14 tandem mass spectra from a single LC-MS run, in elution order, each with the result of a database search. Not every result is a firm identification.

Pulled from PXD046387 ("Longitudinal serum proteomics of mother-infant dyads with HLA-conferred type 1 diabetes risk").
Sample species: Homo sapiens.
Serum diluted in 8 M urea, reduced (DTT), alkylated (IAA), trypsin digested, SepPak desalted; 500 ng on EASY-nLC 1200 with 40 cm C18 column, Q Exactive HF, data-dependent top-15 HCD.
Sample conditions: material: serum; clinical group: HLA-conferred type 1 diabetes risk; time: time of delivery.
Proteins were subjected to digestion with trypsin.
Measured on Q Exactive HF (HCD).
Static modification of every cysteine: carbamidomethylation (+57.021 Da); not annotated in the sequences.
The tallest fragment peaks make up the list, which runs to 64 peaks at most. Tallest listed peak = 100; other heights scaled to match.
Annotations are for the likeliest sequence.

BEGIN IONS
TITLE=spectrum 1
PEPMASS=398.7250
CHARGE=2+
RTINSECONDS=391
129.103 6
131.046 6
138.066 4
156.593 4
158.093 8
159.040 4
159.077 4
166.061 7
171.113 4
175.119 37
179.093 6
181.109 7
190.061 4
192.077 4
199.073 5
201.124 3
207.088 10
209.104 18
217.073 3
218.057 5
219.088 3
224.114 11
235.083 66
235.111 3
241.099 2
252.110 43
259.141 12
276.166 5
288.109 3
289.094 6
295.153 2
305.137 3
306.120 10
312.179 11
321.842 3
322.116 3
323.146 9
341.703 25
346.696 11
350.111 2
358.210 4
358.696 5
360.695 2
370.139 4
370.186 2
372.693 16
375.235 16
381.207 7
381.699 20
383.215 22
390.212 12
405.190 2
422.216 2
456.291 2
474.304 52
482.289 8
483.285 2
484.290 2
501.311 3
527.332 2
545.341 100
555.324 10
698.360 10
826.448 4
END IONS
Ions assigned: [(158.093, "y1-NH3"), (171.113, "int(AV)"), (175.119, "y1"), (181.109, "int(HA-CO)"), (201.124, "int(VT)"), (209.104, "int(HA)"), (224.114, "a2"), (235.083, "b2-NH3"), (252.110, "b2"), (259.141, "y2-NH3"), (276.166, "y2"), (295.153, "a3"), (305.137, "b3-H2O"), (306.120, "b3-NH3"), (323.146, "b3"), (341.703, "y6++"), (358.210, "y3-NH3"), (375.235, "y3"), (390.212, "precursor-NH3++"), (405.190, "b4-NH3"), (422.216, "b4"), (456.291, "y4-H2O"), (474.304, "y4"), (527.332, "y5-H2O"), (545.341, "y5")]
Suggested sequence: NHAVVTR
Confidence: 99%
Elemental formula: C33H57N13O10 | Calculated monoisotopic mass: 795.4351 Da | Mass error: +0.4 ppm | Taxon: Homo sapiens | Neutral mass: 795.435 Da | Cleavage: one end was not made by the enzyme | Stretches of unproven order: none

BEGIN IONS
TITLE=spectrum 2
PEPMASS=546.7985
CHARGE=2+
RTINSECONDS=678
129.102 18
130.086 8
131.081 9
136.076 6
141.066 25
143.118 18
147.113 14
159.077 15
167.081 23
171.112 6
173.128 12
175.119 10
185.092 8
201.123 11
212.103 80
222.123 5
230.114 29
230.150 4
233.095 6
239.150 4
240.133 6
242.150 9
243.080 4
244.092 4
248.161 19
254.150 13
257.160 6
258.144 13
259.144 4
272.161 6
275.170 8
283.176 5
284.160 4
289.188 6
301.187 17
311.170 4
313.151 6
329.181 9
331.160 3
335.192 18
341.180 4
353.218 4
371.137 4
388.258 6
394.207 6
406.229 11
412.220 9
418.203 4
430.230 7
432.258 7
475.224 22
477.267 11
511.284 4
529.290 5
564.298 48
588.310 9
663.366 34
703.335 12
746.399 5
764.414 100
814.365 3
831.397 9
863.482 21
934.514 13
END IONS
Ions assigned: [(129.102, "y1-H2O"), (130.086, "y1-NH3"), (147.113, "y1"), (201.123, "y2-NH3"), (212.103, "b2-H2O"), (230.114, "b2"), (311.170, "int(QSI-H2O)"), (329.181, "int(QSI)"), (406.229, "y4"), (412.220, "b4-H2O"), (430.230, "b4"), (663.366, "y6"), (863.482, "y8")]
Suggested sequence: TQSIEKTSAK
Confidence: 50%
Close rivals: none of these, probability 50%
Neutral mass: 1091.582 Da

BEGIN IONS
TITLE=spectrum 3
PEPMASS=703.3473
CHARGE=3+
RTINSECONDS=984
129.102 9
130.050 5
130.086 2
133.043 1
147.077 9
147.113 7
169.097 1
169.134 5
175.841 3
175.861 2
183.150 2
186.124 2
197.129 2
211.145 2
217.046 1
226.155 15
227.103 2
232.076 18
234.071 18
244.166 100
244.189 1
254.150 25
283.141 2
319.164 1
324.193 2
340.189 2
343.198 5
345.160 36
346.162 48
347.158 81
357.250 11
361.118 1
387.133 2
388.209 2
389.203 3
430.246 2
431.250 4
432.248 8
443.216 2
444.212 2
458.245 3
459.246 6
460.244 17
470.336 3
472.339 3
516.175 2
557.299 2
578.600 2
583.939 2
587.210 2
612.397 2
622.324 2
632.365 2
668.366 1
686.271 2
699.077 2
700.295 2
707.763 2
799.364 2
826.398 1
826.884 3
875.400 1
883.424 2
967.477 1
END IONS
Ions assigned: [(130.050, "y1-NH3"), (133.043, "immonium C(cam)"), (147.077, "y1"), (183.150, "a2"), (211.145, "b2"), (340.189, "b3"), (343.198, "y3"), (700.295, "b6"), (799.364, "b7"), (826.398, "b15++"), (883.424, "b16++")]
Suggested sequence: LPECEAVCGKPKNPANPVQ
Confidence: 75%
Close rivals: none of these, probability 25%
Neutral mass: 2107.020 Da

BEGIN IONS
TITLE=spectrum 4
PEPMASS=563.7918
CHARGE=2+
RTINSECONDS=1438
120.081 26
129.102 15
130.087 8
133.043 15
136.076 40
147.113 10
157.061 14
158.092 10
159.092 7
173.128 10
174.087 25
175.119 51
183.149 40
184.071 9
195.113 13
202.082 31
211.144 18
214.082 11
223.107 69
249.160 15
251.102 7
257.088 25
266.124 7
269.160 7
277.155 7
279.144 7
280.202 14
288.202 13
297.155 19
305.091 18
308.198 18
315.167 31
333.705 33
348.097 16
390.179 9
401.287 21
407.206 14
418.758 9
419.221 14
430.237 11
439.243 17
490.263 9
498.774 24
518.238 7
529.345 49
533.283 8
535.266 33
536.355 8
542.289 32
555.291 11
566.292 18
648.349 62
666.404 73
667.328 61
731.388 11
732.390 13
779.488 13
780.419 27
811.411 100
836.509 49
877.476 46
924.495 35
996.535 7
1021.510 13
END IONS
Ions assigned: [(133.043, "immonium C(cam)"), (158.092, "y1-NH3"), (175.119, "y1"), (288.202, "y2"), (333.705, "y5++"), (348.097, "b3"), (401.287, "y3"), (418.758, "y7++"), (490.263, "y8-NH3++"), (498.774, "y8++"), (529.345, "y4"), (666.404, "y5"), (779.488, "y6"), (836.509, "y7"), (996.535, "y8")]
Suggested sequence: (carb)-SCGLHQLLR
Confidence: 90%
Elemental formula: C46H79N17O14S | Calculated monoisotopic mass: 1125.5713 Da | Mass error: -2.0 ppm | Neutral mass: 1125.569 Da | Stretches of unproven order: none

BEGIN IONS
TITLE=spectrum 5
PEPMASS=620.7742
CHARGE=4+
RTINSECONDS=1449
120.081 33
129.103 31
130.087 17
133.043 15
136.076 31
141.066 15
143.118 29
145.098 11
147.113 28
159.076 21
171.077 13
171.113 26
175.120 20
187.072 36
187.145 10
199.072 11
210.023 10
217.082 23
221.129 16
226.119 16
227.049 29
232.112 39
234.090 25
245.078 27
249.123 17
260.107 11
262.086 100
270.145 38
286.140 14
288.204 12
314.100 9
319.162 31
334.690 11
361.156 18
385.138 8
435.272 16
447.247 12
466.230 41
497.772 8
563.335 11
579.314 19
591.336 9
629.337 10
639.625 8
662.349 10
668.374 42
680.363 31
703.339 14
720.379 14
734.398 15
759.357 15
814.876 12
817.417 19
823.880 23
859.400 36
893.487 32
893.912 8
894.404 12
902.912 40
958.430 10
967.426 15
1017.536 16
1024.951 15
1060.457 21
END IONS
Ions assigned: [(120.081, "immonium F"), (129.103, "y1-H2O"), (130.087, "y1-NH3"), (133.043, "immonium C(cam)"), (141.066, "int(SA-H2O)"), (143.118, "int(VA-CO)"), (147.113, "y1"), (159.076, "int(SA)"), (171.113, "int(VA)"), (187.072, "int(AD)"), (199.072, "int(ES-H2O)"), (217.082, "int(ES)"), (232.112, "int(CV-CO)"), (234.090, "a2"), (245.078, "int(DE)"), (260.107, "int(CV)"), (262.086, "b2"), (286.140, "int(VAD)"), (319.162, "y3"), (361.156, "b3"), (385.138, "int(SAEN(-nh3))"), (466.230, "y4"), (579.314, "y5"), (662.349, "y6-H2O"), (680.363, "y6"), (759.357, "y13++"), (814.876, "y14-H2O++"), (817.417, "y7"), (823.880, "y14++"), (859.400, "y15++"), (893.912, "y16-H2O++"), (894.404, "y16-NH3++"), (902.912, "y16++"), (958.430, "y17-H2O++"), (967.426, "y17++"), (1017.536, "y9"), (1024.951, "y18++")]
Suggested sequence: TCVADESAEN(-nh3)CDKSLHTLFGDK
Confidence: 70%
Close rivals: none of these, probability 30%
Neutral mass: 2479.068 Da

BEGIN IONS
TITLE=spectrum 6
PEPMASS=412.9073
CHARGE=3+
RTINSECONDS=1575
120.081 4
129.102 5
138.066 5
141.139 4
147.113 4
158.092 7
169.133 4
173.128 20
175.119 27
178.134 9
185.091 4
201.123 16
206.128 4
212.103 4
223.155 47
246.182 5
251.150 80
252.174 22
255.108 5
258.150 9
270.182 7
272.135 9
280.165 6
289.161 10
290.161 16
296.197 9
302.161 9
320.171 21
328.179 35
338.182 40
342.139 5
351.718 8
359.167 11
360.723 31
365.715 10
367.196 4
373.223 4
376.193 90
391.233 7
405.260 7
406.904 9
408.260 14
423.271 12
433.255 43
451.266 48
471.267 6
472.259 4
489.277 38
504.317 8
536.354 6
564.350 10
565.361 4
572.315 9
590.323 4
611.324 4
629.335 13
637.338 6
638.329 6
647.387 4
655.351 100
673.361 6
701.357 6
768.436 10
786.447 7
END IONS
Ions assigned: [(158.092, "y1-NH3"), (173.128, "int(LS-CO)"), (175.119, "y1"), (185.091, "int(TT(-h2o))"), (201.123, "int(LS)"), (223.155, "a2"), (251.150, "b2"), (272.135, "y2-NH3"), (289.161, "y2"), (320.171, "b3-H2O"), (328.179, "y6-H2O++"), (338.182, "b3"), (359.167, "y3-NH3"), (365.715, "b7-H2O++"), (376.193, "y3"), (406.904, "precursor-H2O+++"), (423.271, "a4"), (433.255, "b4-H2O"), (451.266, "b4"), (471.267, "y4-H2O"), (489.277, "y4"), (536.354, "a5"), (564.350, "b5"), (572.315, "y5"), (647.387, "b6-H2O"), (655.351, "y6-H2O"), (673.361, "y6"), (768.436, "y7-H2O"), (786.447, "y7")]
Suggested sequence: HLSLLTT(-h2o)LSNR
Confidence: 55%
Close rivals: HLSLLT(-h2o)TLSNR, probability 35%
Taxon: Homo sapiens | Neutral mass: 1235.700 Da

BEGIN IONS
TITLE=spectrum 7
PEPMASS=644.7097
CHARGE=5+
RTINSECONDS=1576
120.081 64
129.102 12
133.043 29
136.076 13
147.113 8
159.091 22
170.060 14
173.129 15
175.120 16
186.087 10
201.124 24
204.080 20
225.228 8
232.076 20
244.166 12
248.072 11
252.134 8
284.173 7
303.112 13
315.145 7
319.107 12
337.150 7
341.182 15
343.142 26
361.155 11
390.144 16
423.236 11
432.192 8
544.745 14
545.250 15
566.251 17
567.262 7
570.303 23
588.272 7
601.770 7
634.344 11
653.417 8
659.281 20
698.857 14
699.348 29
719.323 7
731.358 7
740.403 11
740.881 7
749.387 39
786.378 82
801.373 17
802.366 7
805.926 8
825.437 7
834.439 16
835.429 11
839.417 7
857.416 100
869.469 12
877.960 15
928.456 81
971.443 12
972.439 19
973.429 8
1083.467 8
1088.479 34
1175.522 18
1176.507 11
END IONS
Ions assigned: [(120.081, "immonium F"), (129.102, "y1-H2O"), (136.076, "immonium Y"), (147.113, "y1"), (284.173, "y2"), (423.236, "y12+++"), (566.251, "b10++"), (567.262, "b5"), (601.770, "b11++"), (634.344, "y12++"), (659.281, "b12++"), (698.857, "y13++"), (740.403, "y7"), (740.881, "y14-NH3++"), (749.387, "y14++"), (801.373, "b7"), (805.926, "y15++"), (825.437, "y16-H2O++"), (834.439, "y16++"), (877.960, "y17++")]
Suggested sequence: MGIQHAYSENADFSGLTEDNGLKLSNAAHK picked at isotope +1
Confidence: 90%
Elemental formula: C137H212N40O48S | Calculated monoisotopic mass: 3217.5098 Da | Taxon: Homo sapiens | Neutral mass: 3218.512 Da (M+1 peak) | Stretches of unproven order: M1-H5, A6-Y7, S8-N10, D19-K23, L24-A28

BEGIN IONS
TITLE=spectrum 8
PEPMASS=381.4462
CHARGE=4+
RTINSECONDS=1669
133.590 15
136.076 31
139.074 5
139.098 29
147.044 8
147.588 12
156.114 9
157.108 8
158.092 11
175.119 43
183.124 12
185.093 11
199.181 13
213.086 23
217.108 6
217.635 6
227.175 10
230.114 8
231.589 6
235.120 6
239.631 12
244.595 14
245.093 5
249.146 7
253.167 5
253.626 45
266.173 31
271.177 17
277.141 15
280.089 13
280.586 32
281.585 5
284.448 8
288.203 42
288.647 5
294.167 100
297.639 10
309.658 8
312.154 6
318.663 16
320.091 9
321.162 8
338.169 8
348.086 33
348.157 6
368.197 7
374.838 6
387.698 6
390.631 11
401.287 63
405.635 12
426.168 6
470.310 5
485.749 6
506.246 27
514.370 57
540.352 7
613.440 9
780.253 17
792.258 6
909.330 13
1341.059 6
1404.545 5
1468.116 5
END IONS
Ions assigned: [(157.108, "y1-H2O"), (158.092, "y1-NH3"), (175.119, "y1"), (245.093, "b2-NH3"), (271.177, "y2-NH3"), (288.203, "y2"), (401.287, "y3"), (506.246, "b4"), (514.370, "y4")]
Suggested sequence: NFMLDSN(deam)GELLIR
Confidence: 85%
Close rivals: none of these, probability 15%
Elemental formula: C66H107N17O22S | Calculated monoisotopic mass: 1521.7497 Da | Mass error: +3.9 ppm | Taxon: Homo sapiens | Neutral mass: 1521.756 Da | Stretches of unproven order: N1-L4, D5-E9

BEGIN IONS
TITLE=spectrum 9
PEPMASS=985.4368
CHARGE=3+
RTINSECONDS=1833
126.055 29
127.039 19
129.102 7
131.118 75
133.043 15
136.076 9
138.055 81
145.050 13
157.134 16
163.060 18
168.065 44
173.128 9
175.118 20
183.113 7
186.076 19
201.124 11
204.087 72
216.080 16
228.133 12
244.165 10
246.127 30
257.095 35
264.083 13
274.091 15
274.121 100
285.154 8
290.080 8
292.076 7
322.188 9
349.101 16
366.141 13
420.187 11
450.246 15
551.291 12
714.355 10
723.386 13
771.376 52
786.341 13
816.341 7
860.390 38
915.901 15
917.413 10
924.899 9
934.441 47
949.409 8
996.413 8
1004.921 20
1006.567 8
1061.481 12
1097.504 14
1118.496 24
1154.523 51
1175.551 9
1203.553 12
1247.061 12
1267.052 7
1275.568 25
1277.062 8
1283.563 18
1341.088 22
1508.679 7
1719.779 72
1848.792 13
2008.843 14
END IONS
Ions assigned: [(133.043, "immonium C(cam)"), (136.076, "immonium Y"), (175.118, "y1"), (228.133, "int(LN)"), (246.127, "a2"), (264.083, "int(CM-CO)"), (274.121, "b2"), (285.154, "int(GLN)"), (290.080, "int(CE)"), (292.076, "int(CM)"), (322.188, "y2"), (349.101, "int(CMG)"), (450.246, "y4"), (551.291, "y5"), (714.355, "y6"), (771.376, "y7"), (816.341, "b8-NH3"), (860.390, "y15++"), (915.901, "y16-H2O++"), (917.413, "y8-NH3"), (934.441, "y8"), (996.413, "y17-NH3++"), (1004.921, "y17++"), (1097.504, "y9"), (1118.496, "y19++"), (1154.523, "y10"), (1203.553, "y21++"), (1247.061, "y22++"), (1267.052, "y23-NH3++"), (1275.568, "y23++"), (1283.563, "y11"), (1341.088, "y24++"), (1508.679, "y13"), (1719.779, "y15"), (2008.843, "y17")]
Suggested sequence: LCMGSGLNLCEPNN(-nh3)KEGYYGYTGAFR
Confidence: 55%
Close rivals: LCMGSGLNLCEPN(-nh3)NKEGYYGYTGAFR, probability 20%; none of these, probability 25%
Neutral mass: 2953.289 Da

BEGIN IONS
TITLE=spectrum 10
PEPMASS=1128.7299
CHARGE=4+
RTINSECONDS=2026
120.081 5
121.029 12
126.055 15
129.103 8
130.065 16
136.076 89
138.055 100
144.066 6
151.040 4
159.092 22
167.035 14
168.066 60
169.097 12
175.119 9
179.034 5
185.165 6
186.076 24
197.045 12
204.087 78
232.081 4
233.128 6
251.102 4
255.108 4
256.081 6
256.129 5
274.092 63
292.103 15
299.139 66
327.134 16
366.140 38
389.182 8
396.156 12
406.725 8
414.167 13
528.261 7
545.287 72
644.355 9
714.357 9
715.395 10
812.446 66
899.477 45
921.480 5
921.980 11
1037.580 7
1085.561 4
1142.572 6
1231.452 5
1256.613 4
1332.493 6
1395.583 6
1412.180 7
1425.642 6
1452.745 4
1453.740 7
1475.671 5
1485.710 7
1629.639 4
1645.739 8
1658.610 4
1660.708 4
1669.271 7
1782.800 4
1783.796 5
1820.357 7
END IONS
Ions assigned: [(120.081, "immonium F"), (136.076, "immonium Y"), (159.092, "immonium W"), (169.097, "int(PA)"), (175.119, "y1"), (251.102, "int(YS)"), (256.129, "int(SPA)"), (299.139, "a2"), (327.134, "b2"), (396.156, "b3-H2O"), (406.725, "y7++"), (414.167, "b3"), (528.261, "y4-NH3"), (545.287, "y4"), (644.355, "y5"), (715.395, "y6"), (812.446, "y7"), (899.477, "y8"), (1085.561, "y9"), (1142.572, "y10"), (1256.613, "y11"), (1485.710, "y13"), (1645.739, "y14"), (1658.610, "b12"), (1782.800, "y15"), (1783.796, "y15 isotope")]
Suggested sequence: YYSYYCDEHFETPSGSYWDYIHCTQNGWSPAVPCLR picked at isotope +3
Confidence: 90%
Elemental formula: C204H270N50O62S3 | Calculated monoisotopic mass: 4507.8674 Da | Taxon: Homo sapiens | Neutral mass: 4510.890 Da (M+3 peak) | Stretches of unproven order: Y4-T12, P13-I21, T24-Q25, P33-L35

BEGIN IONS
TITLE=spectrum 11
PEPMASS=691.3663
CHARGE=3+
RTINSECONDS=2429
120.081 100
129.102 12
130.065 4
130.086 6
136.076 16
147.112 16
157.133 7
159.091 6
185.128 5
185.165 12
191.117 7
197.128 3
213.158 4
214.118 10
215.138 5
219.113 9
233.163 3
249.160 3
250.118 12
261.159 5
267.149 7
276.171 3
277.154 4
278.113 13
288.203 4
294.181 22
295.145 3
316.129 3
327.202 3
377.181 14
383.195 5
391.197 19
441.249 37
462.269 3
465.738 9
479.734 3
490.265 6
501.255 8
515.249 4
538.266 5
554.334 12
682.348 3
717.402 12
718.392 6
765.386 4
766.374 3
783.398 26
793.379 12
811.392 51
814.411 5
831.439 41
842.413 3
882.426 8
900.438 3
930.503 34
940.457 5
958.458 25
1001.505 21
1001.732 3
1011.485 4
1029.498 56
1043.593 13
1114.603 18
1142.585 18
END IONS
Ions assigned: [(120.081, "immonium F"), (129.102, "y1-H2O"), (130.086, "y1-NH3"), (136.076, "immonium Y"), (147.112, "y1"), (157.133, "int(AL-CO)"), (185.128, "int(AL)"), (185.165, "int(LV-CO)"), (191.117, "int(FA-CO)"), (213.158, "int(LV)"), (214.118, "int(VN)"), (215.138, "a2"), (219.113, "int(FA)"), (233.163, "int(IF-CO)"), (250.118, "int(NY-CO)"), (261.159, "int(IF)"), (267.149, "int(FF-CO)"), (276.171, "y2-H2O"), (277.154, "y2-NH3"), (278.113, "int(NY)"), (294.181, "y2"), (295.145, "int(FF)"), (327.202, "int(LVN)"), (377.181, "int(VNY)"), (391.197, "int(NYI)"), (441.249, "y3"), (479.734, "b8++"), (490.265, "int(LVNY)"), (515.249, "b9++"), (538.266, "int(NYIF)"), (554.334, "y4"), (717.402, "y5"), (783.398, "a7"), (793.379, "b7-H2O"), (811.392, "b7"), (814.411, "y6-NH3"), (831.439, "y6"), (930.503, "y7"), (940.457, "b8-H2O"), (958.458, "b8"), (1001.505, "a9"), (1011.485, "b9-H2O"), (1029.498, "b9"), (1043.593, "y8"), (1142.585, "b10")]
Suggested sequence: ELD(-h2o)RDTVFALVNYIFFK
Confidence: 30%
Close rivals: ELDRD(-h2o)TVFALVNYIFFK, probability 30%; ELDRDT(-h2o)VFALVNYIFFK, probability 15%; E(-h2o)LDRDTVFALVNYIFFK, probability 10%
Taxon: Homo sapiens | Neutral mass: 2071.077 Da

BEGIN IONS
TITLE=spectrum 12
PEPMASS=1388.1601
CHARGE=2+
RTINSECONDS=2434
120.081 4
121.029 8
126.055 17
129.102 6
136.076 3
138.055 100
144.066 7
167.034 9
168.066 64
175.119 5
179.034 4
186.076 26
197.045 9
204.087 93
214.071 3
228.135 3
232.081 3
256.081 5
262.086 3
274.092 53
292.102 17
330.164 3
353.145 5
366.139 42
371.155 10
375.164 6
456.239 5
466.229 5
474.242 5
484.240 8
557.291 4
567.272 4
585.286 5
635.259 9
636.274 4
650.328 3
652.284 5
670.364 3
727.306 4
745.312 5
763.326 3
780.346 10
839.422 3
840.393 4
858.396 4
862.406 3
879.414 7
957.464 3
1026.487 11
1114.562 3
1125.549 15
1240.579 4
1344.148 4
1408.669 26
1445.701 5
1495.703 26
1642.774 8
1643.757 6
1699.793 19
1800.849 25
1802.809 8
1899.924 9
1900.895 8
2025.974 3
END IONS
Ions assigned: [(120.081, "immonium F"), (175.119, "y1"), (371.155, "b4-H2O"), (474.242, "int(TCLV)"), (484.240, "b5-H2O"), (585.286, "b6-H2O"), (635.259, "y4-NH3"), (652.284, "y4"), (745.312, "b7-H2O"), (763.326, "b7"), (780.346, "y5"), (858.396, "b8-H2O"), (879.414, "y6"), (957.464, "b9-H2O"), (1026.487, "y7"), (1125.549, "y8"), (1240.579, "y9"), (1408.669, "y11"), (1495.703, "y12"), (1642.774, "y13"), (1699.793, "y14"), (1800.849, "y15"), (1899.924, "y16")]
Suggested sequence: ESATITCLVTGFSPADVFVQW(diox)MQR
Confidence: 60%
Close rivals: ESATITCLVTGFSPADVFVQWM(diox)QR, probability 30%
Neutral mass: 2774.306 Da

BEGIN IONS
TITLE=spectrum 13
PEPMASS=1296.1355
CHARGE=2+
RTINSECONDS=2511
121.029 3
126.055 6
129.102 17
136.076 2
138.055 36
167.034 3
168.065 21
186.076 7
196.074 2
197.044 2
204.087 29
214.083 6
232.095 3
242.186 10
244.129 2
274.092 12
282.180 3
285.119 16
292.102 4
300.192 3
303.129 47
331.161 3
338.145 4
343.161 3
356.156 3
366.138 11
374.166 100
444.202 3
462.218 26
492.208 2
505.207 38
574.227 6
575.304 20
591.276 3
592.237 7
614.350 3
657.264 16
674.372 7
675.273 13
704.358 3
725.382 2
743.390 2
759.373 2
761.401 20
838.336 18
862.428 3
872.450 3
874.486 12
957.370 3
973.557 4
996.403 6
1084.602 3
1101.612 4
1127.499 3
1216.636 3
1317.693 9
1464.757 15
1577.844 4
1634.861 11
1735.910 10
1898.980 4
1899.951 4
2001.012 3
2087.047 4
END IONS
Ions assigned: [(136.076, "immonium Y"), (214.083, "b2-H2O"), (232.095, "b2"), (242.186, "int(LK)"), (244.129, "int(TAA)"), (282.180, "int(VLS-H2O)"), (285.119, "b3-H2O"), (300.192, "int(VLS)"), (303.129, "b3"), (343.161, "int(DQV)"), (356.156, "b4-H2O"), (374.166, "b4"), (462.218, "y4"), (492.208, "int(FTDQ)"), (505.207, "b5"), (574.227, "b6-H2O"), (575.304, "y5"), (592.237, "b6"), (674.372, "y6"), (675.273, "b7-H2O"), (743.390, "y7-H2O"), (761.401, "y7"), (838.336, "b8-H2O"), (874.486, "y8"), (973.557, "y9"), (996.403, "b10-H2O"), (1101.612, "y10"), (1127.499, "b11"), (1216.636, "y11"), (1317.693, "y12"), (1464.757, "y13"), (1577.844, "y14"), (1634.861, "y15"), (1735.910, "y16"), (1898.980, "y17"), (2087.047, "y19")]
Suggested sequence: (carb)-STAAMSTYTGIFTDQVLSVLKGEE
Confidence: 90%
Elemental formula: C112H179N27O41S | Calculated monoisotopic mass: 2590.2472 Da | Mass error: +3.5 ppm | Taxon: Homo sapiens | Neutral mass: 2590.256 Da | Stretches of unproven order: S1-T2, K21-E24

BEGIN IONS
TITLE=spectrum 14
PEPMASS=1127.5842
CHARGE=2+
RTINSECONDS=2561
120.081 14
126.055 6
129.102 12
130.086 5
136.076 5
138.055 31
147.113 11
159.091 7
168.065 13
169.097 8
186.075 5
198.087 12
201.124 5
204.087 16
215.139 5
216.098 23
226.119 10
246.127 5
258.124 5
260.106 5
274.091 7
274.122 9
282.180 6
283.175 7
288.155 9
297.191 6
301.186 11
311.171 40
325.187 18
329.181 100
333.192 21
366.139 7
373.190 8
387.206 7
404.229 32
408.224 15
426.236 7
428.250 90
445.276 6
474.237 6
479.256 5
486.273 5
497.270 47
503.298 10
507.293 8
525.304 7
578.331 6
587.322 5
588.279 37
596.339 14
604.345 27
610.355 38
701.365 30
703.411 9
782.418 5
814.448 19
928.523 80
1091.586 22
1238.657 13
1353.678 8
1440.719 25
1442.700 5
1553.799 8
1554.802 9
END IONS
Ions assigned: [(120.081, "immonium F"), (129.102, "y1-H2O"), (130.086, "y1-NH3"), (136.076, "immonium Y"), (147.113, "y1"), (159.091, "immonium W"), (198.087, "b2-H2O"), (201.124, "int(IS)"), (215.139, "int(TL)"), (216.098, "b2"), (226.119, "int(PGA)"), (246.127, "int(CL-CO)"), (258.124, "int(AW)"), (260.106, "int(VC)"), (274.122, "int(CL)"), (301.186, "a3"), (311.171, "b3-H2O"), (325.187, "int(PGAV)"), (329.181, "b3"), (333.192, "y2"), (373.190, "int(LVC)"), (387.206, "y3-NH3"), (404.229, "y3"), (426.236, "int(PGAVT)"), (428.250, "b4"), (474.237, "int(TLVC)"), (486.273, "y4-NH3"), (503.298, "y4"), (525.304, "int(PGAVTV)"), (587.322, "y5-NH3"), (588.279, "b5"), (604.345, "y5"), (701.365, "b6"), (703.411, "y6"), (814.448, "b7"), (928.523, "y9"), (1091.586, "y10"), (1238.657, "y11"), (1353.678, "y12"), (1440.719, "y13"), (1553.799, "y14"), (1554.802, "y14 isotope")]
Suggested sequence: (carb)-ATLVCLISDFYPGAVTVAWK
Confidence: 90%
Elemental formula: C105H160N24O29S | Calculated monoisotopic mass: 2253.1504 Da | Mass error: +1.5 ppm | Neutral mass: 2253.154 Da | Stretches of unproven order: A1-T2, P12-A14